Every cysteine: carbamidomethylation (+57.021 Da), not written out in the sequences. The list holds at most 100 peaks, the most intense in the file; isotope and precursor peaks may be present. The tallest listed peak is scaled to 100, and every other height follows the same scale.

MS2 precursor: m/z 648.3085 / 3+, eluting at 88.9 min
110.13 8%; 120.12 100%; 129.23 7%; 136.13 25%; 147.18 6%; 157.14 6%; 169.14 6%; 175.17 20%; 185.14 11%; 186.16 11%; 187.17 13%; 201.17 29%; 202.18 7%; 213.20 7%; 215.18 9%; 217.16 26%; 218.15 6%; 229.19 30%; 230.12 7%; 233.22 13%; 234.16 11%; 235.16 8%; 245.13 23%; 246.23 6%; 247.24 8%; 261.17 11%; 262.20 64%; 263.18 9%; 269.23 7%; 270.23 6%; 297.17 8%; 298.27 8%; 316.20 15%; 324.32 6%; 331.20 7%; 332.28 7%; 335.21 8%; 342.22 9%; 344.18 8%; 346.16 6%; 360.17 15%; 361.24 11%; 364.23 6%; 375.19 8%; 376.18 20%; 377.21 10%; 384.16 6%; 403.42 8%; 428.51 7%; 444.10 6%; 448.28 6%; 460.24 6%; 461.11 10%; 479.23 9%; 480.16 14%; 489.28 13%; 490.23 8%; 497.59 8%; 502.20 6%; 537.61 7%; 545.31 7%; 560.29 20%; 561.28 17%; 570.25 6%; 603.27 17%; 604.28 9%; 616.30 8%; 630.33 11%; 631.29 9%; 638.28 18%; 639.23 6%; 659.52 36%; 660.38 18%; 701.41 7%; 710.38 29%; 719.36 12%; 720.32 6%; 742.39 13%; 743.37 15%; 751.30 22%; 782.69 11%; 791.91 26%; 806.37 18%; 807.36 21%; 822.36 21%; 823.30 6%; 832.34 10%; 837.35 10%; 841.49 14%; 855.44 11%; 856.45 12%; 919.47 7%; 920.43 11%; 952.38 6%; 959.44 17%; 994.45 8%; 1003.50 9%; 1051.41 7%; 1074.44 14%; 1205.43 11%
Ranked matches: {"FNVYTIMDHALGNYER": "very strong, 99%"}
Molecular formula: C87H127N23O26S | Error: -0.3 ppm | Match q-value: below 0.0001 | Source protein: UvsX protein (SPN3US_0216, G5DEV9) | Organism: Salmonella phage
Annotation:
y1: 175.17
y5: 638.28
y6: 751.30
y6^2+: 376.18
y7: 822.36
y8: 959.44
y8^2+: 480.16
y9: 1074.44
y10: 1205.43
y10^2+: 603.27
y11^2+: 659.52
y13^2+: 791.91
y14^2+: 841.49
b2: 262.20
y1-18: 157.14
y12-18^2+: 701.41
b3-17: 344.18
y12^2+ or a6: 710.38
imm. H: 110.13
imm. F: 120.12
imm. Y: 136.13
y5 iso1: 639.23
y7 iso1: 823.30

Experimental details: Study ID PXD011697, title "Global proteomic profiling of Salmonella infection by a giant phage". Biological source: Salmonella phage SPN3US. Sample details: material: cells; medium: M9CA medium with glucose. Digested with trypsin. Data were collected on Orbitrap Fusion Lumos. The fragment scans are low resolution (about ±0.5 m/z).